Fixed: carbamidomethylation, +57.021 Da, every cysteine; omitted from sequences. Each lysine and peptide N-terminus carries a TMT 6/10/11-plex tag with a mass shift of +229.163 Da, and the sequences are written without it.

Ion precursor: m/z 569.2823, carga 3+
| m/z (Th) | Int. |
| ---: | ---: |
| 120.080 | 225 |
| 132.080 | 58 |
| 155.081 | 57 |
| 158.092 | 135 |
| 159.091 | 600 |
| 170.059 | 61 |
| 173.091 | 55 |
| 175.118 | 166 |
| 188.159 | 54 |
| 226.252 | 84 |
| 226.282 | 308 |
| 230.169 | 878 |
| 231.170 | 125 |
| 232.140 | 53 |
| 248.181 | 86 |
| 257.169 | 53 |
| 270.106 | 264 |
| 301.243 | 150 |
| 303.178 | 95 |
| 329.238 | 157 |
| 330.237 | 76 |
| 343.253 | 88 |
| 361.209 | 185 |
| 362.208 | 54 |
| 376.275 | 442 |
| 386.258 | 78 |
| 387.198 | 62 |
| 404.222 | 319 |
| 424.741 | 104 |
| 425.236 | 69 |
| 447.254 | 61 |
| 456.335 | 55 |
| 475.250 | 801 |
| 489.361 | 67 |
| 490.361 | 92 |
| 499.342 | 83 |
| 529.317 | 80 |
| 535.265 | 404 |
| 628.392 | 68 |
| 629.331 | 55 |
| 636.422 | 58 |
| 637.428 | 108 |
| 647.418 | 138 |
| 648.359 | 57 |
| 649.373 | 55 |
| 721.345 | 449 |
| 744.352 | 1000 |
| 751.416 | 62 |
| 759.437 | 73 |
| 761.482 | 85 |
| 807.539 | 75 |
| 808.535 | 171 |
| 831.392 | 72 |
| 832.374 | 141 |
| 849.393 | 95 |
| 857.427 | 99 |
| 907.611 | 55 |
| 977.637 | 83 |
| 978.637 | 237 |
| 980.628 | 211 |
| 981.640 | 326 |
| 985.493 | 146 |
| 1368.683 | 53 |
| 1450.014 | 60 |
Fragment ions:
- y1 +R, 175.12
- y2 +G, 232.14
- y3 +A, 303.18
- y4 +T, 404.22
- y5 +M, 535.27
- y6 +W, 721.35
- y7 +Q, 849.39
- b1 +M, 361.21
- b2 +N, 475.25
- b4 +PG, 629.33
- b5 +D, 744.35
- b6 +L, 857.43
- b7 +Q, 985.49
- y1-NH3, 158.09
- y4-NH3, 387.20
- y7-H2O, 831.39
- y7-NH3, 832.37
- a2, 447.25
- int. PG, 155.08
- int. TA, 173.09
- int. PGD, 270.11
- imm W, 159.09
- cleaved tag, 230.17
Likeliest peptide: MNPGDLQWMTAGR (confidence 99%)
Mods: only the fixed ones
Calculated mass: 1704.8279 Da
Precursor error: -1.6 ppm
Share of listed intensity explained: 57%
Cleavages seen: 11 of 12
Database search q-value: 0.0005
Protein's organism: Homo sapiens
Measured neutral mass: 1704.825 Da
Residues whose order the peaks leave open: P3-G4

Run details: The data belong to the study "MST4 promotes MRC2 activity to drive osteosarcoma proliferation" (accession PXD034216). The analysed material came from Homo sapiens. The sample: strain: SaOS-2; material: osteosarcoma cells; tmt mix: MST4 overexpression and empty vector control, three replicates each. Digestion was done with trypsin. Spectra were recorded on Orbitrap Fusion using HCD fragmentation.